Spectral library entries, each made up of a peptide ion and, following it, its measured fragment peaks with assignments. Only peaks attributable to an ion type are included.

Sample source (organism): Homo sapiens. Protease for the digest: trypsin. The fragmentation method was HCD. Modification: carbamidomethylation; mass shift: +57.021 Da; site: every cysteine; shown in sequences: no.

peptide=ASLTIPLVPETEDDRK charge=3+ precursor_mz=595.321
-----
(989.455, 100.00) = y8
(211.145, 86.47) = int. IP
(183.150, 32.28) = int. IP-CO
(310.213, 30.83) = int. PLV
(355.198, 28.27) = b4-H2O
(495.231, 23.96) = y8 2+
(649.834, 17.98) = y11 2+
(254.150, 11.65) = b3-H2O
(197.129, 11.08) = int. VP
(187.145, 10.79) = int. LT-CO
(763.360, 10.52) = y6
(373.209, 10.46) = b4
(1088.523, 9.70) = y9
(215.140, 9.12) = int. LT
(284.161, 8.45) = int. SLT-H2O
(418.241, 8.33) = y3
(544.766, 7.67) = y9 2+
(1298.662, 7.43) = y11
(159.077, 7.09) = b2
(303.215, 7.04) = y2
(468.283, 6.85) = b5-H2O
(129.103, 6.79) = y1-H2O
(147.113, 5.58) = y1
(173.129, 5.54) = int. SL-CO
(169.134, 5.04) = int. VP-CO
(892.400, 5.04) = y7
(201.124, 4.94) = int. SL
(227.103, 4.86) = int. PE
(131.082, 4.80) = a2
(971.444, 4.31) = y8-H2O
(130.087, 3.92) = y1-NH3
(199.108, 3.78) = int. PE-CO
(1201.610, 3.39) = y10
(302.172, 3.29) = int. SLT
(324.229, 2.86) = int. IPL
(272.160, 2.85) = b3
(423.297, 2.47) = int. IPLV
(533.269, 2.46) = y4
(706.375, 2.28) = y12 2+
(486.225, 2.17) = y8-H2O 2+
-----
Confidence: near certain, 99%

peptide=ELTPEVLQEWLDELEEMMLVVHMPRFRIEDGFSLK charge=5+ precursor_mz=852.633
-----
(159.092, 100.00) = imm. W
(326.171, 88.22) = b3-H2O
(974.485, 82.36) = y24 3+
(215.139, 76.32) = a2
(1012.513, 71.08) = y25 3+ 13C
(855.434, 69.17) = y21 3+
(243.134, 64.32) = b2
(227.103, 49.55) = int. PE
(812.420, 36.67) = y20 3+
(1012.180, 33.74) = y25 3+
(769.405, 33.34) = y19 3+
(893.126, 32.95) = y22 3+
(726.059, 29.62) = y18 3+ 13C
(696.357, 28.51) = int. PEVLQE
(120.081, 28.03) = imm. F
(245.077, 26.21) = int. DE
(1074.204, 25.00) = y26 3+
(344.182, 24.69) = b3
(102.055, 24.42) = a1
(147.113, 23.04) = y1
(1218.124, 21.79) = y20 2+
(1282.646, 21.73) = y21 2+
(1088.082, 20.72) = y18 2+
(1022.565, 19.73) = y17 2+
(936.141, 19.04) = y23 3+
(358.161, 18.69) = int. LDE
(1153.605, 18.50) = y19 2+
(669.349, 18.46) = b6
(1039.530, 18.39) = b9
(225.124, 18.19) = b2-H2O
(1117.216, 17.83) = y27 3+
(725.726, 17.43) = y18 3+
(439.256, 16.23) = int. PEVL
(199.108, 15.91) = int. TP
(682.043, 15.88) = y17 3+
(567.315, 15.49) = int. PEVLQ
(966.022, 14.71) = y16 2+
(551.320, 14.53) = y5
(229.119, 14.13) = int. EV
(242.150, 14.09) = int. LQ
(651.333, 13.87) = b6-H2O
(916.488, 13.39) = y15 2+
(866.952, 13.36) = y14 2+
(129.103, 13.15) = y1-H2O
(130.087, 11.80) = y1-NH3
(101.071, 11.36) = imm. Q
-----
Confidence: near certain, 99%

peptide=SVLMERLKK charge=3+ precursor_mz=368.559
-----
(159.113, 100.00) = a2
(459.284, 40.75) = y7 2+
(129.102, 36.11) = y1-H2O
(147.113, 17.47) = y1
(130.086, 16.28) = y1-NH3
(187.108, 12.72) = b2
(804.477, 11.87) = y6
(402.742, 8.29) = y6 2+
(673.438, 7.43) = y5
(102.056, 3.49) = imm. E
-----
Confidence: very likely, 95%

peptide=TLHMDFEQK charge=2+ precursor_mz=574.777
-----
(467.710, 100.00) = y7 2+
(797.354, 51.37) = y6
(187.145, 47.34) = a2
(110.072, 44.53) = imm. H
(129.103, 42.26) = y1-H2O
(352.198, 38.99) = b3
(666.317, 25.22) = y5
(934.410, 24.32) = y7
(120.081, 21.98) = imm. F
(258.146, 18.53) = y2-NH3
(257.162, 11.57) = y2-H2O
(147.114, 10.40) = y1
(551.283, 10.21) = y4
(130.087, 10.11) = y1-NH3
(275.172, 9.27) = y2
(215.140, 8.53) = b2
(524.250, 7.98) = y8 2+
(269.109, 7.01) = int. HM
(874.380, 6.35) = b7
(384.135, 5.15) = int. HMD
(334.190, 4.93) = b3-H2O
-----
Confidence: near certain, 99%

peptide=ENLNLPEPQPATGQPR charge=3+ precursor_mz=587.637
-----
(726.390, 100.00) = y7
(226.119, 34.94) = int. PQ
(558.301, 18.79) = y5
(584.304, 16.59) = b5
(363.699, 15.69) = y7 2+
(566.295, 12.83) = b5-H2O
(629.337, 10.13) = y6
(227.102, 9.11) = int. PE
(453.210, 8.73) = b4-H2O
(567.281, 8.30) = b5-NH3
(951.503, 8.15) = y9
(228.135, 7.33) = int. NL
(476.254, 6.99) = y9 2+
(457.253, 6.44) = y4
(471.221, 6.34) = b4
(244.093, 6.14) = b2
(452.214, 6.05) = int. PEPQ
(198.124, 5.94) = int. PQ-CO
(467.741, 5.62) = y9-NH3 2+
(339.167, 5.36) = b3-H2O
(810.396, 4.81) = b7
(169.098, 4.69) = int. PA
(354.692, 4.59) = y7-H2O 2+
(357.179, 4.18) = b3
(837.428, 4.16) = y8-NH3
(141.102, 3.38) = int. PA-CO
(199.108, 3.28) = int. PE-CO
(793.372, 3.04) = b7-NH3
(556.309, 2.92) = a5
(272.172, 2.92) = y2
(708.380, 2.57) = y7-H2O
(255.145, 2.46) = y2-NH3
(200.140, 2.37) = int. NL-CO
(324.156, 2.18) = int. PEP
(854.445, 2.09) = y8
(340.187, 1.92) = int. LPE
(209.092, 1.90) = int. PE-H2O
(270.145, 1.90) = int. PAT
(589.806, 1.77) = y11 2+ 13C
(549.269, 1.71) = int. PEPQP
(342.178, 1.71) = int. NLN
(792.387, 1.70) = b7-H2O
(589.302, 1.60) = y11 2+
-----
Confidence: near certain, 99%